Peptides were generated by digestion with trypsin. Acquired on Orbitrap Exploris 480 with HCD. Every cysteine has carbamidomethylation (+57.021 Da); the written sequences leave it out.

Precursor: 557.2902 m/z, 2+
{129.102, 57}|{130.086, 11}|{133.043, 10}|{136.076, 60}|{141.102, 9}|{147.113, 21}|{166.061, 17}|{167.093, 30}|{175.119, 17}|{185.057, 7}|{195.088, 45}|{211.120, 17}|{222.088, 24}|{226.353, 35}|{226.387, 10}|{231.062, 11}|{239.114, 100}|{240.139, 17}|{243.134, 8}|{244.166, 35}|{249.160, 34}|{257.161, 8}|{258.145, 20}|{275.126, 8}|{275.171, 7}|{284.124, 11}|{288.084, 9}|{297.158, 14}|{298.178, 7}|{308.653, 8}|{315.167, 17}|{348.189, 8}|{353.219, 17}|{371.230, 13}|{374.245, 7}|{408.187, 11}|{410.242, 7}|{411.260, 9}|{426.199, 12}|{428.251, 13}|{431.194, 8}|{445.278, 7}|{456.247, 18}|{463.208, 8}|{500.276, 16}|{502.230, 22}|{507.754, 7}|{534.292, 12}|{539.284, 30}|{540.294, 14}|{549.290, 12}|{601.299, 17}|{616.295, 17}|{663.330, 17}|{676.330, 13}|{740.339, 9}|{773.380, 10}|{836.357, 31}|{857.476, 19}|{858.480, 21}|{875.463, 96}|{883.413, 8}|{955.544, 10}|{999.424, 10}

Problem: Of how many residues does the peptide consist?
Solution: The peptide is 10 residues long.

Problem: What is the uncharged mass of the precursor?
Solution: 1112.566 Da [(m/z − 1.00728) × 2].

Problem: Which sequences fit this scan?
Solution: THPDAFAVQK (99%)

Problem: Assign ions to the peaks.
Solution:
147.113 → y1
275.171 → y2
374.245 → y3
445.278 → y4
875.463 → y8
239.114 → b2
740.339 → b7
129.102 → y1-H2O
130.086 → y1-NH3
257.161 → y2-H2O
258.145 → y2-NH3
428.251 → y4-NH3
211.120 → a2
284.124 → int(PDA)
431.194 → int(PDAF)
502.230 → int(PDAFA)
601.299 → int(PDAFAV)

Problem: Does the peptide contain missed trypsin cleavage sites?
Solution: There are none.

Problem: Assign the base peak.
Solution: Assignment for m/z 239.114: b2, i.e. the first 2 residues (TH), charge 1+.